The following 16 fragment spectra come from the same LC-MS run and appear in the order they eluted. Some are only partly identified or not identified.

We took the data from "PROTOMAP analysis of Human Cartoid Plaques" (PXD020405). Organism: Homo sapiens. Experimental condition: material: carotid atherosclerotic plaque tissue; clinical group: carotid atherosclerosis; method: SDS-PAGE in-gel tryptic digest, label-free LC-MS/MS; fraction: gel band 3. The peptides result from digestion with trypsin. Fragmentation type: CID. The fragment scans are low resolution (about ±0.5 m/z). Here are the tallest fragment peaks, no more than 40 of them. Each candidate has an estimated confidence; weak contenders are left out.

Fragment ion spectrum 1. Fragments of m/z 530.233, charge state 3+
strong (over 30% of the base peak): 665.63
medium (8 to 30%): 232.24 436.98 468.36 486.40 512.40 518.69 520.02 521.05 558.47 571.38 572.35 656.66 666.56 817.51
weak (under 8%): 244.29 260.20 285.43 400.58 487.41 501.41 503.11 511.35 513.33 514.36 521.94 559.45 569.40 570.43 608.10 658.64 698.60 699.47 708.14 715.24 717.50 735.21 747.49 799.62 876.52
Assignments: a2 (232.24) | b2 (260.20) | y7++ (436.98) | y4 (468.36) | y8++ (501.41) | y9++ (558.47) | y5 (569.40) | b5-NH3 (571.38) | b5-NH3 isotope (572.35) | y10++ (608.10) | y11++ (665.63) | y6 (698.60) | b12++ (708.14) | b6 (717.50)
Putative IDs: {"C[+57.0215]VDVNEC[+71.0371]ETGVHR": "75%", "something unlisted": "25%"}

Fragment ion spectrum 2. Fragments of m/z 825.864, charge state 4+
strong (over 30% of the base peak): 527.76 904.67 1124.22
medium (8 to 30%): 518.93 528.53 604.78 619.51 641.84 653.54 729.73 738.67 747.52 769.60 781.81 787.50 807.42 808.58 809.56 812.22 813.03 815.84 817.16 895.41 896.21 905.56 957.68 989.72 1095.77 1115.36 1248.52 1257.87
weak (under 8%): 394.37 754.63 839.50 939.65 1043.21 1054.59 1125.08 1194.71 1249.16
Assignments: y8++ (394.37) | b12++ (518.93) | y11++ (527.76) | y6 (619.51) | y16++ (747.52) | b17++ (754.63) | y8-H2O (769.60) | y8 (787.50) | b18++ (812.22) | b20++ (904.67) | y10-H2O (939.65) | y10 (957.68) | b22++ (989.72) | y11 (1054.59) | b24++ or y23-H2O++ (1095.77) | b25-H2O++ (1115.36) | b25++ (1124.22) | b28++ (1257.87)
Putative IDs: {"GPAGP[+15.9949]P[+15.9949]GGP[+15.9949]GDKGDP[+15.9949]GEDGQP[+15.9949]GPDGPP[+15.9949]GPAGTTGQR": "20%", "GP[+15.9949]AGPP[+15.9949]GGP[+15.9949]GDKGDP[+15.9949]GEDGQP[+15.9949]GPDGPP[+15.9949]GPAGTTGQR": "20%", "something unlisted": "60%"}

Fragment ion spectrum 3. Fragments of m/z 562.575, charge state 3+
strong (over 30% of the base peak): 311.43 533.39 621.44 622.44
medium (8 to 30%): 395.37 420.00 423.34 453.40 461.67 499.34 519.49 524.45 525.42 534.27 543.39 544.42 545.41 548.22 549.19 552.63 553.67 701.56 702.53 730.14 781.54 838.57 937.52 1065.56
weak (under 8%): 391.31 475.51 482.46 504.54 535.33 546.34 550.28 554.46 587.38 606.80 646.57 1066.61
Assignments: y5++ (311.43) | y6++ (391.31) | y3 (395.37) | b7++ (453.40) | y4 or b8-H2O++ (524.45) | b8++ (533.39) | y9++ (606.80) | y5 (621.44) | y5 isotope (622.44) | b10++ (646.57) | y11++ (730.14) | y6 (781.54) | b8 (1065.56) | b8 isotope (1066.61)
Putative IDs: {"VKMDC[+71.0371]QEC[+57.0215]PEGYR": "70%", "something unlisted": "30%"}

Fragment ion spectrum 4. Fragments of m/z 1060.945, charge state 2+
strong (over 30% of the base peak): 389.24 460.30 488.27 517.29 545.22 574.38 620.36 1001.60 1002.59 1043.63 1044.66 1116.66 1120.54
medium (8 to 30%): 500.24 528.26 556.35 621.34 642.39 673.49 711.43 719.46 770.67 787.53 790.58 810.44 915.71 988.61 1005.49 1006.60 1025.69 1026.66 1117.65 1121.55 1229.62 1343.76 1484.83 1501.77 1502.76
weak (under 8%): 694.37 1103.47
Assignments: y5 (620.36) | y5 isotope (621.34) | y6 (719.46) | y7 (790.58) | y16-H2O++ (915.71) | b8-NH3 (988.61) | y9 (1001.60) | y9 isotope (1002.59) | b8 (1005.49) | b8 isotope (1006.60) | b9-NH3 (1103.47) | y10 (1116.66) | y10 isotope (1117.65) | b9 (1120.54) | b9 isotope (1121.55) | y11 (1229.62) | y12 (1343.76) | b13 (1501.77) | b13 isotope (1502.76)
Putative IDs: {"LC[+57.0215]QC[+71.0371]SDNIDPNAVGNC[+57.0215]NR": "35%", "something unlisted": "65%"}

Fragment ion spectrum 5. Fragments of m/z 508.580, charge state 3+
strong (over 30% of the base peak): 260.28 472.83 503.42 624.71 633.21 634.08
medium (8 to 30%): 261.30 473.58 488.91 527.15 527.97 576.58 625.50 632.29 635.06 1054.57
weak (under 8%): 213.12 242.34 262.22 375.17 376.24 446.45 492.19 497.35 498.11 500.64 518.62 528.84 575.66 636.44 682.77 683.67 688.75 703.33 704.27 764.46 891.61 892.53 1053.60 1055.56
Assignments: none
Putative IDs: unassigned

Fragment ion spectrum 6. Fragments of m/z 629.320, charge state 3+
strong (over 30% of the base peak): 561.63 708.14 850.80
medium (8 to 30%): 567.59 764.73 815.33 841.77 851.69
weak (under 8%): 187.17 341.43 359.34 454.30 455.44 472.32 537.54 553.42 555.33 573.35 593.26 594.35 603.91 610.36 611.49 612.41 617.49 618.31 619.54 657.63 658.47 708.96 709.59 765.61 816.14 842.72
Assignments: b5-H2O (454.30) | b5-H2O isotope (455.44) | y14+++ (567.59) | y10++ (657.63) | y11++ (708.14) | y12++ (764.73) | y13++ (815.33) | y14-H2O++ or y14-NH3++ (841.77) | y14++ (850.80)
Putative IDs: {"SVATITPE[+14.0157]ELNC[+57.0215]ERPR": "15%", "SVATITPEELNC[+57.0215]E[+14.0157]RPR": "10%", "SVATITPEELNC[+57.0215]ER[+14.0157]PR": "5%", "SVATITPEE[+14.0157]LNC[+57.0215]ERPR": "5%", "something unlisted": "65%"}

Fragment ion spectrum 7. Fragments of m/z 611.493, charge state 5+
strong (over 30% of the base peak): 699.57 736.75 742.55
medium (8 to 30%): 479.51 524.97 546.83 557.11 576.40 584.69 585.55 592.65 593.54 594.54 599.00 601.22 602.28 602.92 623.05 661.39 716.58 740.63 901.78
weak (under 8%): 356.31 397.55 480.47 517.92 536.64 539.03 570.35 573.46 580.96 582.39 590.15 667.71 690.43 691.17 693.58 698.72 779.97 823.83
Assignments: y15+++ (546.83) | b11++ (594.54) | y5 (602.28) | y13++ (740.63)
Putative IDs: {"KALDSNSLENDDLSAPGREPGHFNPESR via the M+1 peak": "35%", "something unlisted": "65%"}

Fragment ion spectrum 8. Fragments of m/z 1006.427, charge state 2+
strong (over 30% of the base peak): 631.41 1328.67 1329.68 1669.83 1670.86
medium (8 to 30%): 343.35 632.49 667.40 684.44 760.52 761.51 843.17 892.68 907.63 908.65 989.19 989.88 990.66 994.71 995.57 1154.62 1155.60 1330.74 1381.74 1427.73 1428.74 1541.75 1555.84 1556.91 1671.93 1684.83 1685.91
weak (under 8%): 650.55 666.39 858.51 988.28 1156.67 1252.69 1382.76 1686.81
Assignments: y3 (343.35) | y5 (631.41) | y5 isotope (632.49) | b6-H2O (666.39) | b6-NH3 (667.40) | b6 (684.44) | y6 (760.52) | y6 isotope (761.51) | y13++ (843.17) | b7 (858.51) | y14++ (892.68) | y7 (907.63) | y7 isotope (908.65) | y8 (994.71) | y8 isotope (995.57) | y9 (1154.62) | y9 isotope (1155.60) | b10 (1252.69) | y10 (1328.67) | y10 isotope (1329.68) | b11 (1381.74) | b11 isotope (1382.76) | y11 (1427.73) | y11 isotope (1428.74) | b12 (1541.75) | y12 (1555.84) | y12 isotope (1556.91) | b13 (1669.83) | b13 isotope (1670.86) | y13 (1684.83) | y13 isotope (1685.91)
Putative IDs: {"NNVEQVC[+71.0371]C[+57.0215]SFEC[+57.0215]QPAR": "90%"}
PTMs: propionamide on C7, carbamidomethylation on C8 and carbamidomethylation on C12
Formula: C80H126N26O29S3
Theoretical neutral mass: 2010.8346 Da
Bond coverage: 12 of 15

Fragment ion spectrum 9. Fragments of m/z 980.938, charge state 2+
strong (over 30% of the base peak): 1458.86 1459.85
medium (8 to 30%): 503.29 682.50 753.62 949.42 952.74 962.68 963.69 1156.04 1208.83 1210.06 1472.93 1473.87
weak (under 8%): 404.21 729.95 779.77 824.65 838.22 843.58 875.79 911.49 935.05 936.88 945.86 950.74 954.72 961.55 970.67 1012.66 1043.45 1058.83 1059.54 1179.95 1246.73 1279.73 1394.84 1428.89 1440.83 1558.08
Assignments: b3 (404.21) | b4 (503.29) | y5 (682.50) | y13++ (729.95) | y6 (753.62) | y14++ (779.77) | y7 (824.65) | y15++ (843.58) | y8 (911.49) | b8 (949.42) | y9 (1012.66) | b11 (1208.83) | y11 (1246.73) | b12 (1279.73) | y13-H2O (1440.83) | y13 (1458.86) | y13 isotope (1459.85)
Putative IDs: {"TC[+71.0371]QVPDSM[+15.9949]TSAAC[+57.0215]FSLR": "70%", "something unlisted": "30%"}

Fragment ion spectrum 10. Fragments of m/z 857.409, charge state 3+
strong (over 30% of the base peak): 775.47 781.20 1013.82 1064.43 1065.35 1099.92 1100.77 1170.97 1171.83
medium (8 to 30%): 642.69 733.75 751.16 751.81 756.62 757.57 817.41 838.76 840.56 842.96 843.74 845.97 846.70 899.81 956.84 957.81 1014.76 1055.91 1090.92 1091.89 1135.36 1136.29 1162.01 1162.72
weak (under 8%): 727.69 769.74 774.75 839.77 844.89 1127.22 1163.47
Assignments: y16++ (842.96) | y17++ (899.81) | y18++ (956.84) | y19++ (1013.82) | y20++ (1064.43) | y21++ (1099.92) | y22++ (1135.36) | y23++ (1170.97)
Putative IDs: {"MVAAATNNLC[+57.0215]E[+14.0157]AANAAVQGHASQEK": "20%", "MVAAATNNLC[+57.0215]EAANAAVQGHASQE[+14.0157]K": "15%", "something unlisted": "65%"}

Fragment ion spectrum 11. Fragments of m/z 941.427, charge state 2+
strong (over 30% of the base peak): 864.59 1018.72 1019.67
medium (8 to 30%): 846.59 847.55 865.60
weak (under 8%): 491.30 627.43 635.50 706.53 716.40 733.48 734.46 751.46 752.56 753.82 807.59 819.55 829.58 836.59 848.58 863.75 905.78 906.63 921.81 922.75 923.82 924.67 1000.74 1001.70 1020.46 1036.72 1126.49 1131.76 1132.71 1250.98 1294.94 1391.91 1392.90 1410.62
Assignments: y5 (635.50) | b6-NH3 (734.46) | b6 (751.46) | b6 isotope (752.56) | y7 (807.59) | a7 (836.59) | b7-H2O (846.59) | b7-NH3 (847.55) | b7-NH3 isotope (848.58) | b7 (864.59) | b7 isotope (865.60) | y9 (1018.72) | y9 isotope (1019.67) | y10 (1131.76) | y12 (1391.91) | y12 isotope (1392.90)
Putative IDs: {"SC[+71.0371]DNPYIPNGDYSPLR": "70%", "something unlisted": "30%"}

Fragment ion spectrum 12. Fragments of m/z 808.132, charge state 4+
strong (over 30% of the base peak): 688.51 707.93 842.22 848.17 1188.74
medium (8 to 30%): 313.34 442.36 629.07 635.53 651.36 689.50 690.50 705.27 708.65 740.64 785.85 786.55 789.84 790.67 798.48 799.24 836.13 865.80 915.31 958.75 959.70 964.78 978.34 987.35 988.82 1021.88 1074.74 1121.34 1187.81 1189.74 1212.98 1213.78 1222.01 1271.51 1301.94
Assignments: y6 (688.51) | y6 isotope (689.50) | b15-H2O++ (842.22) | y18-H2O++ (978.34) | y18++ (987.35) | y9 (988.82) | y11 (1187.81) | y12 (1301.94)
Putative IDs: {"Q[+0.9840]KQEEESLGQVTDQVEVNAQNSVPDEEAK": "25%", "QKQEEESLGQVTDQ[+0.9840]VEVNAQNSVPDEEAK": "20%", "QKQEEESLGQ[+0.9840]VTDQVEVNAQNSVPDEEAK": "10%", "QKQEEESLGQVTDQVEVN[+0.9840]AQNSVPDEEAK": "10%", "something unlisted": "35%"}

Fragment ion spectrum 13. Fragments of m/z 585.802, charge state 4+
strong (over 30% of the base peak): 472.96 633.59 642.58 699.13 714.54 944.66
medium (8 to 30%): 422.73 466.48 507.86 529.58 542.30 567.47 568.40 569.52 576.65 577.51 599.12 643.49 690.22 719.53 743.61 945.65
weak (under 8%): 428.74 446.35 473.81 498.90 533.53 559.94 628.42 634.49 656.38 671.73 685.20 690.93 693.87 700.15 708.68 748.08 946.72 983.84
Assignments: y4 (446.35) | y8++ (472.96) | y9++ (529.58) | b10-H2O++ (569.52) | b11-H2O++ (633.59) | b11++ (642.58) | b12++ (699.13) | y6 (719.53) | y8 (944.66) | y8 isotope (945.65)
Putative IDs: {"SITC[+57.0215]IHGVWTQLPQC[+71.0371]VAIDK": "35%", "something unlisted": "65%"}

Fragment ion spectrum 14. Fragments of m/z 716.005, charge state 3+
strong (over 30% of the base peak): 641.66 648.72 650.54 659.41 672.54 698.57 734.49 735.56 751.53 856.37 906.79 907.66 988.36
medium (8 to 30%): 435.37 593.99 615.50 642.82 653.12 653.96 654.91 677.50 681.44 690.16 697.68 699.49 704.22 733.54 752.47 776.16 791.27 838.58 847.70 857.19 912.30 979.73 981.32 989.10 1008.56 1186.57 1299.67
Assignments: y3 or b4 (435.37) | b10++ (593.99) | b11-H2O++ (641.66) | b11++ (650.54) | y5 (677.50) | a6 (681.44) | y6 (734.49) | b7 (838.58) | y14++ or b15++ (856.37) | y15++ (906.79) | y16-H2O++ (979.73) | y16++ (988.36) | b10 (1186.57) | b11 (1299.67)
Putative IDs: {"AVYTC[+57.0215]NEGYQLLGEIN[-17.0265]YR": "65%", "something unlisted": "35%"}

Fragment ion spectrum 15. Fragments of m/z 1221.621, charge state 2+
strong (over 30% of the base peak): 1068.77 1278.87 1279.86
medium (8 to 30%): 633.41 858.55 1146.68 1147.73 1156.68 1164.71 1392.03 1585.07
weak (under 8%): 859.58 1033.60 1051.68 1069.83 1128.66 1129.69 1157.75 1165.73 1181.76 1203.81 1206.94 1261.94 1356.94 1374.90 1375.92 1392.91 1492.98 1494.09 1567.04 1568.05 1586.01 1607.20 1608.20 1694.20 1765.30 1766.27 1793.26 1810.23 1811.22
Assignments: y5 (633.41) | y7 (858.55) | y7 isotope (859.58) | b10-H2O (1033.60) | y9 (1068.77) | y9 isotope (1069.83) | b11-H2O (1146.68) | b11 (1164.71) | b11 isotope (1165.73) | y10 (1181.76) | y11 (1278.87) | y11 isotope (1279.86) | b13-H2O (1356.94) | y12 (1392.03) | y12 isotope (1392.91) | y13 (1492.98) | y13 isotope (1494.09) | b15-H2O (1567.04) | b15 (1585.07) | b15 isotope (1586.01) | y14 (1607.20) | y14 isotope (1608.20) | y15 (1694.20) | y16 (1765.30) | y16 isotope (1766.27) | b17-NH3 (1793.26) | b17 (1810.23) | b17 isotope (1811.22)
Putative IDs: {"SEFSQVASNTIPLPLPQPNTC[+71.0371]K": "35%", "something unlisted": "65%"}

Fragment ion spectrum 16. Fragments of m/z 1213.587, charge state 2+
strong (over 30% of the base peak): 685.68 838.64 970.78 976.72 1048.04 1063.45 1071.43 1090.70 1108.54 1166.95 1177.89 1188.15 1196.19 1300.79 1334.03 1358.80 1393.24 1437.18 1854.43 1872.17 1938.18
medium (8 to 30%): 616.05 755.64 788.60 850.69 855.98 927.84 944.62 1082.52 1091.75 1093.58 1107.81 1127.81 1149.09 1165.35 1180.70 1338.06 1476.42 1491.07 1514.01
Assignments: none
Putative IDs: no reliable match